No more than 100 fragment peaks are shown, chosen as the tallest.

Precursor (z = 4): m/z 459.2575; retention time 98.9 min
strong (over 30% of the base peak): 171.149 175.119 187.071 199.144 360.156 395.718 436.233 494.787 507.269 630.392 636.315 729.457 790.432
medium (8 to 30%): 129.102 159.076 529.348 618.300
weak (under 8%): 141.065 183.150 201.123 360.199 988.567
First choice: VVLASRPHGAPLEANFR
Chance of being right: 0.90
Lower-ranked matches: none
Modifications: none
Calculated mass: 1833.0009 Da
Mass error: -0.0 ppm
Cleavages seen: 6 of 16
Protein match: NADPH-dependent curcumin/dihydrocurcumin reductase (curA, Q88K17)
Precursor neutral mass: 1833.001 Da
Residues whose order the peaks leave open: L3-A10, P11-L12, N15-F16
Interpreted peaks: 175.119 [y1 +R] | 436.233 [y3 +NF] | 507.269 [y4 +A] | 636.315 [y5 +E] | 199.144 [b2 +VV] | 988.567 [b10] | 494.787 [b10++] | 618.300 [y5-H2O] | 171.149 [a2] | 141.065 [internal AS-H2O] | 159.076 [internal AS]

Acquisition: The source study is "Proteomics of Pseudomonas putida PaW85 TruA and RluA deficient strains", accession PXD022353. Sample: Pseudomonas putida KT2440. The sample: strain: PaW85 (KT2440 isogenic); material: whole cells; genotype: wild type; medium: M9 glucose + casamino acids; time: mid-log phase. Peptides were produced with trypsin as the protease. Mass spectrometer used: LTQ Orbitrap XL.